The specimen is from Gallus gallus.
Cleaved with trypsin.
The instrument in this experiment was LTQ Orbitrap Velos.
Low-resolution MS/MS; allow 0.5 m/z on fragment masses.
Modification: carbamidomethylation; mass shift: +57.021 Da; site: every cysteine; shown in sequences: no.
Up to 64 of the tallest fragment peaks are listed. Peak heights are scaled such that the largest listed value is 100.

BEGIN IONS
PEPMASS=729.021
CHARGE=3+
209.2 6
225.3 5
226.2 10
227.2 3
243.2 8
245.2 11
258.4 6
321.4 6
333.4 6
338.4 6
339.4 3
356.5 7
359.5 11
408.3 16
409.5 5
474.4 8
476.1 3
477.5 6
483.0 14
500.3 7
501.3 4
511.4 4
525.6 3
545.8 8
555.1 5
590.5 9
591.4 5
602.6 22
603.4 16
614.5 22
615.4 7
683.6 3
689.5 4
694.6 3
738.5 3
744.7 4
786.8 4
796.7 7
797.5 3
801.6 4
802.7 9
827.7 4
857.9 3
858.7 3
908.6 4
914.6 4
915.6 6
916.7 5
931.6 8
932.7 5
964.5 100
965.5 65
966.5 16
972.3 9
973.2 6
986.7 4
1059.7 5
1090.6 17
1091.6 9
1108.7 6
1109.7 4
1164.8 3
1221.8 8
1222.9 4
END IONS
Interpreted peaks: b2-H2O 225.3, b2-NH3 226.2, b2 243.2, y2 333.4, y7++ 483.0, b8++ 511.4, b9-H2O++ 545.8, b9++ 555.1, b10-H2O++ 602.6, b5 614.5, b5 isotope 615.4, y5 738.5, y7 964.5, y7 isotope 965.5, y15++ 972.3, b9-H2O 1090.6, b9-H2O isotope 1091.6, b9 1108.7, b9 isotope 1109.7, y9 1164.8, b10 1221.8, b10 isotope 1222.9
Call: NKEEIPFYSIPEFEEWK
Assignment confidence: very high
Competing matches: nothing close
Modifications: none | Formula: C104H145N21O31 | Theoretical neutral mass: 2184.0415 Da | Explained intensity: 57% | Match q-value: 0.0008 | Taxon: Gallus gallus | Observed mass: 2184.041 Da | Order taken from the database: N1-K2, E3-I5, P6-Y8, P11-E12, F13-E15, W16-K17